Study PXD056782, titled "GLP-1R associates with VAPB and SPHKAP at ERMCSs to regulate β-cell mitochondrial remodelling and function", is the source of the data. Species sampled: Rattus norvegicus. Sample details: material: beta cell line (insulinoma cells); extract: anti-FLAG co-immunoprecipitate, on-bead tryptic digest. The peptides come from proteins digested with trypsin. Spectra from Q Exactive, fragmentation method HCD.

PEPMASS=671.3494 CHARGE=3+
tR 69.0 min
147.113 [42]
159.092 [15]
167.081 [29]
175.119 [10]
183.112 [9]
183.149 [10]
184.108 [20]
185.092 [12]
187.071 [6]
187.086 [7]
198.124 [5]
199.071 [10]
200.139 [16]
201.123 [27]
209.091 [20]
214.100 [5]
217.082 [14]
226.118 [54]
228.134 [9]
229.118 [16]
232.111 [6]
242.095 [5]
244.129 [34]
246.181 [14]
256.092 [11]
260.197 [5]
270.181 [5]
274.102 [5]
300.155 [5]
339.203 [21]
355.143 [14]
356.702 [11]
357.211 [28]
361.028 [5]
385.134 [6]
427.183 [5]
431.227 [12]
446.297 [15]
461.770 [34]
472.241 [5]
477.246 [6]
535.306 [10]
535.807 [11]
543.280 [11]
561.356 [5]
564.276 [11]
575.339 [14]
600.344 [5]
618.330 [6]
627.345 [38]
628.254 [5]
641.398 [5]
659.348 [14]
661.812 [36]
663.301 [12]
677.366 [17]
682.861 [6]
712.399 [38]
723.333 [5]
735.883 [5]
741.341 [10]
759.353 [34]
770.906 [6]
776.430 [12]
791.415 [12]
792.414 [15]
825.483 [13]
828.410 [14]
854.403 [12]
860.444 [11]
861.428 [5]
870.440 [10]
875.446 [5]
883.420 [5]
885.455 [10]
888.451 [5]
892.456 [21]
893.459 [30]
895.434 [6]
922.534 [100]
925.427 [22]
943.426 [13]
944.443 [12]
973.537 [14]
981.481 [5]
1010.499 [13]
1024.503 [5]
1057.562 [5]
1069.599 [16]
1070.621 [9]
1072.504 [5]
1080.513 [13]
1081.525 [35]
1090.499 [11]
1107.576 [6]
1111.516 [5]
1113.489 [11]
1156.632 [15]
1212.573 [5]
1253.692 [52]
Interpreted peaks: 147.113 is y1, 246.181 is y2, 446.297 is y4, 575.339 is y5, 712.399 is y6, 356.702 is y6^2, 825.483 is y7, 922.534 is y8, 461.770 is y8^2, 1069.599 is y9, 535.306 is y9^2, 1156.632 is y10, 1253.692 is y11, 627.345 is y11^2, 770.906 is y14^2, 828.410 is y15^2, 244.129 is b2, 357.211 is b3, 472.241 is b4, 543.280 is b5, 759.353 is b7, 943.426 is b9, 1090.499 is b10, 682.861 is y12-18^2, 226.118 is b2-18, 339.203 is b3-18, 741.341 is b7-18, 925.427 is b9-18, 1072.504 is b10-18, 167.081 is int PS-18, 183.112 is int SI-18, 185.092 is int PS, 187.071 is int DA, 199.071 is int SE-18, 201.123 is int SI, 217.082 is int SE, 229.118 is int ID, 256.092 is int DAS-18, 274.102 is int DAS, 300.155 is int IDA, 477.246 is int PLHE, 564.276 is int PLHES, 535.807 is y9^2 M+1
First choice: DKIDASEPSFPLHESIVK
Certainty: high, 99%
Mods: none
Molecular formula: C90H142N22O30
Calculated monoisotopic mass: 2011.0262 Da
Error: +0.1 ppm
Cleavages seen: 14 of 17
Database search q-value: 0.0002
Protein: Solute carrier family 25 member 3 (Tmpo, A0A8I6AFR4)
Protein positions: 481-498
Order taken from the database: D1-K2, S6-E7, S15-I16